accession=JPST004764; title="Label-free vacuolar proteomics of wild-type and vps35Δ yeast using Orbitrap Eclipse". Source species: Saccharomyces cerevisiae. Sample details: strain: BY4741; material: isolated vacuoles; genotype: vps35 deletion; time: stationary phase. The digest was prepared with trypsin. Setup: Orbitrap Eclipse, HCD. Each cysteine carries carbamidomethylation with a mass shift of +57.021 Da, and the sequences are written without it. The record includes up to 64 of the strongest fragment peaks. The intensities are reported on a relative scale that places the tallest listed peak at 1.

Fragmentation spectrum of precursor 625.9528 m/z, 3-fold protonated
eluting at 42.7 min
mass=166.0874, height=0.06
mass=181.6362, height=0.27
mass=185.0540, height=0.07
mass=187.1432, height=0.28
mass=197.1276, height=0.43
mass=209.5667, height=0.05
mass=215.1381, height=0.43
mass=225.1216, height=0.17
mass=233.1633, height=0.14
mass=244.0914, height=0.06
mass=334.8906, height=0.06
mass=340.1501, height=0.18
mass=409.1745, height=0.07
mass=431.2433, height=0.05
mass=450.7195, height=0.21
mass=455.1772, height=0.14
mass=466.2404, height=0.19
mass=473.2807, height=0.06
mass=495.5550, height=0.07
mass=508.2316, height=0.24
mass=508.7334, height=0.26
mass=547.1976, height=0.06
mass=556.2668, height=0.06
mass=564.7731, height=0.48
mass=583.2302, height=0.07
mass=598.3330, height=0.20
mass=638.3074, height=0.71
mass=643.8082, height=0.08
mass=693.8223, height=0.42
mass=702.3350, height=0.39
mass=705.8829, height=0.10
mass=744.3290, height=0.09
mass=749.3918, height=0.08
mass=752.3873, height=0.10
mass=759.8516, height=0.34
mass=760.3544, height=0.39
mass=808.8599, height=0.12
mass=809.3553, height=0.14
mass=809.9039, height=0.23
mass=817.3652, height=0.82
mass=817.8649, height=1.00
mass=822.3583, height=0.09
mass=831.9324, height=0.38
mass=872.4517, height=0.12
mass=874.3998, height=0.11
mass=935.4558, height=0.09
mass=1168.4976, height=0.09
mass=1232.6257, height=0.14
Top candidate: ELDDQFIDRYDQYR (confident, 99%)
Modified residues: none
Elemental formula: C82H118N22O29
Theoretical neutral mass: 1874.8435 Da
Precursor error: -3.7 ppm
Protein match: Sphingolipid long chain base-responsive protein PIL1 (PIL1, P53252)
Position in protein: 113-126
Marked peaks:
817.8649 y12 2+ iso1
817.3652 y12 2+
638.3074 y9 2+
564.7731 y8 2+
215.1381 a2
693.8223 y10-NH3 2+
702.3350 y10 2+
760.3544 y11 2+ iso1
759.8516 y11 2+
508.7334 y7 2+ iso1
508.2316 y7 2+
450.7195 y6 2+
466.2404 y3
340.1501 b3-H2O
225.1216 b2-H2O
809.3553 y12-NH3 2+ iso1
455.1772 b4-H2O
808.8599 y12-NH3 2+
744.3290 y5
583.2302 b5-H2O
244.0914 int. DQ
556.2668 y8-NH3 2+